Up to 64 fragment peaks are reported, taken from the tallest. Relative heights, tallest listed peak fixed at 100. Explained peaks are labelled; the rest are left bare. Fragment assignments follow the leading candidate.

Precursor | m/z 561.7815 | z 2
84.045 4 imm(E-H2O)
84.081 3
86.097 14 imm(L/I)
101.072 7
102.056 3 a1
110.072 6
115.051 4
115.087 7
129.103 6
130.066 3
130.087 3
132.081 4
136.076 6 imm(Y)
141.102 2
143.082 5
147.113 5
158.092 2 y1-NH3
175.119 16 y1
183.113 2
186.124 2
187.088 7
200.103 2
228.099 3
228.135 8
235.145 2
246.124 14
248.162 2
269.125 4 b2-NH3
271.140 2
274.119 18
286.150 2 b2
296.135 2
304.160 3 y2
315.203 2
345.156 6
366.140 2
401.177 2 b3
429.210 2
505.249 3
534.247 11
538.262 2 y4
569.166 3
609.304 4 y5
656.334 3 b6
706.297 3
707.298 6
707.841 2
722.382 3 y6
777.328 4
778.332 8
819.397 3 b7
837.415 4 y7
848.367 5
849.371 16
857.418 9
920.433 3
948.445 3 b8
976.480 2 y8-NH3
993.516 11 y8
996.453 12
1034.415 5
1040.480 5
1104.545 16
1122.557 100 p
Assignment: ERDLAAYER (99%)
Elemental formula: C47H75N15O17 | Calculated mass: 1121.5465 Da | Precursor mass error: +1.7 ppm | Matched intensity: 45% | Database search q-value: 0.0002 | Protein: Eukaryotic translation initiation factor 3 subunit A (TIF32, A0A8S8ZVP5) | Position in protein: 739-747 | Protein's organism: Sordaria macrospora | Precursor neutral mass: 1121.548 Da | Residues whose order the peaks leave open: none

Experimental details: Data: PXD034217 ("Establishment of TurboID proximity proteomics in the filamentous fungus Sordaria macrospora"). Organism(s): Sordaria macrospora. Proteins were subjected to digestion with trypsin. MS used: Q Exactive HF. Fragment m/z values are singly charged equivalents where a charge could be assigned, and as recorded otherwise.